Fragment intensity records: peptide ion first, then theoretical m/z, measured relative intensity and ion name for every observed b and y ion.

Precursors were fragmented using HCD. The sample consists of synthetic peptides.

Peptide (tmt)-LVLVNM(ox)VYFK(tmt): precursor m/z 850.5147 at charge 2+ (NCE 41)
343.254|970 = b1
376.276|390 = y1
442.323|1000 = b2
523.344|360 = y2
555.407|790 = b3
654.475|370 = b4
686.407|370 = y3
768.518|300 = b5
785.476|150 = y4
915.553|30 = b6
1014.622|10 = b7

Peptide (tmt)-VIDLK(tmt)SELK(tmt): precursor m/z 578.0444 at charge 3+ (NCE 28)
329.239|170 = b1
376.276|70 = y1
442.323|30 = b2
489.360|100 = y2
514.349|190 = b5++
531.850|50 = y5++
557.350|410 = b3
557.865|40 = b6++
588.392|1000 = y6++
618.402|10 = y3
622.387|110 = b7++
645.905|40 = y7++
678.929|40 = b8++
702.447|130 = y8++
705.434|20 = y4

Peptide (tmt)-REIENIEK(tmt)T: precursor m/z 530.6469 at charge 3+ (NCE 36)
120.066|60 = y1
193.639|80 = b1++
258.161|260 = b2++
314.703|80 = b3++
379.224|470 = b4++
386.271|90 = b1
436.245|880 = b5++
477.323|890 = y2
492.787|200 = b6++
515.314|120 = b2
557.309|570 = b7++
606.366|1000 = y3
628.398|50 = b3
719.450|260 = y4
735.938|30 = b8++
757.441|150 = b4
833.493|190 = y5
871.484|350 = b5
962.536|40 = y6
984.568|60 = b6
1075.620|40 = y7
1113.610|160 = b7
1204.662|20 = y8

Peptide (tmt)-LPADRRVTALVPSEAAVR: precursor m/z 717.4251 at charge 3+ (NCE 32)
175.119|480 = y1
274.187|20 = y2
343.254|450 = b1
365.198|30 = y7++
391.740|20 = b5++
416.262|280 = y4
469.790|60 = b6++
511.344|20 = b3
519.325|20 = b7++
569.848|10 = b8++
605.367|30 = b9++
626.371|890 = b4
632.336|10 = y6
661.909|60 = b10++
684.902|210 = y13++
729.389|180 = y7
762.952|1000 = y14++
782.472|30 = b5
828.457|30 = y8
868.007|90 = b14++
903.525|30 = b15++
939.044|70 = b16++
941.541|30 = y9
988.578|150 = b17++
1012.579|20 = y10
1113.626|20 = y11
1212.695|20 = y12

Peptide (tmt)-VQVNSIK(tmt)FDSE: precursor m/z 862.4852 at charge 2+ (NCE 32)
329.239|200 = b1
457.297|190 = b2
556.366|110 = b3
614.395|200 = b7++
670.409|90 = b4
687.929|100 = b8++
745.443|1000 = b9++
757.441|90 = b5
788.959|100 = b10++
854.446|260 = y5
870.525|110 = b6
967.530|50 = y6
1054.562|80 = y7
1168.605|170 = y8
1267.673|120 = y9
1395.732|180 = y10

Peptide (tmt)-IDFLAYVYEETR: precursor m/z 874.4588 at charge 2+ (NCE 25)
175.119|190 = y1
276.167|890 = y2
343.254|390 = b1
405.209|230 = y3
458.281|1000 = b2
534.252|40 = y4
605.350|140 = b3
697.315|90 = y5
718.434|210 = b4
789.471|180 = b5
796.384|80 = y6
952.534|120 = b6
959.447|90 = y7
1030.484|110 = y8
1051.603|130 = b7
1143.568|60 = y9
1214.666|40 = b8
1290.636|190 = y10
1343.708|50 = b9
1405.663|70 = y11
1472.751|40 = b10

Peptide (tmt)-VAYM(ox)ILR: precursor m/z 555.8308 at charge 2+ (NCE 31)
175.119|1000 = y1
288.203|60 = y2
329.239|410 = b1
356.197|40 = y5++
400.276|220 = b2
401.287|60 = y3
548.323|610 = y4
563.339|300 = b3
710.374|360 = b4
711.386|100 = y5
782.423|190 = y6
823.459|350 = b5
936.543|180 = b6